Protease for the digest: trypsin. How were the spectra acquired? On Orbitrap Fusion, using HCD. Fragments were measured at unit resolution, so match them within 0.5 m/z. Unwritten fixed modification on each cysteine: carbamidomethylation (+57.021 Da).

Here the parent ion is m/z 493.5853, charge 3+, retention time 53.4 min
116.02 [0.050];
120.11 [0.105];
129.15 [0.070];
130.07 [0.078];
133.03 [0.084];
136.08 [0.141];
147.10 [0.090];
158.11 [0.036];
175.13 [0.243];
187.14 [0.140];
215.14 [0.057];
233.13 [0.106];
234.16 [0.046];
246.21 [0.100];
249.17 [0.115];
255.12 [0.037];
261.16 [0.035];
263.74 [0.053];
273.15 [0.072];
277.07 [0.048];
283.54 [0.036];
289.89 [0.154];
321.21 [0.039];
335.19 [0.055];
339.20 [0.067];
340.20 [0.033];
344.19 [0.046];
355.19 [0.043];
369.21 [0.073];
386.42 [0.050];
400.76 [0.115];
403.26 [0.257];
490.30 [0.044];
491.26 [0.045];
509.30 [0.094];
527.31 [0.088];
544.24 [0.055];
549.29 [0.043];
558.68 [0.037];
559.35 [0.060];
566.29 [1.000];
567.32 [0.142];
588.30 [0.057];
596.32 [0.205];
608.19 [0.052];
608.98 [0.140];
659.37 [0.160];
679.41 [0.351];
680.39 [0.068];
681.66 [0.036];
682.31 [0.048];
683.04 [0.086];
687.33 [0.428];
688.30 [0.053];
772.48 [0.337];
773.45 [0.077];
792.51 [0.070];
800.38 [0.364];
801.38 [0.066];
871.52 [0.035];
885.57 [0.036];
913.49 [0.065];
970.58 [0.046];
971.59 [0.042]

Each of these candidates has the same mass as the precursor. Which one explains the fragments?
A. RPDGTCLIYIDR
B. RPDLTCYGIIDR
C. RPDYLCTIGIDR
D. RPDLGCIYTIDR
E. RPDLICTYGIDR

Option A. The b and y ion matches total 16 for A, 4 for B, 4 for C, 4 for D and 4 for E.

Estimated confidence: secure
Marked peaks:
129.15 → a1
136.08 → immonium Y
158.11 → y1-NH3
175.13 → y1
273.15 → y2-NH3
344.19 → b6(2+)
369.21 → b3
400.76 → b7(2+)
403.26 → y3
509.30 → b5-H2O
527.31 → b5 or y8(2+)
549.29 → y4-NH3
566.29 → y4
567.32 → y4+i
679.41 → y5
680.39 → y5+i
687.33 → b6
688.30 → b6+i
792.51 → y6
800.38 → b7
801.38 → b7+i
913.49 → b8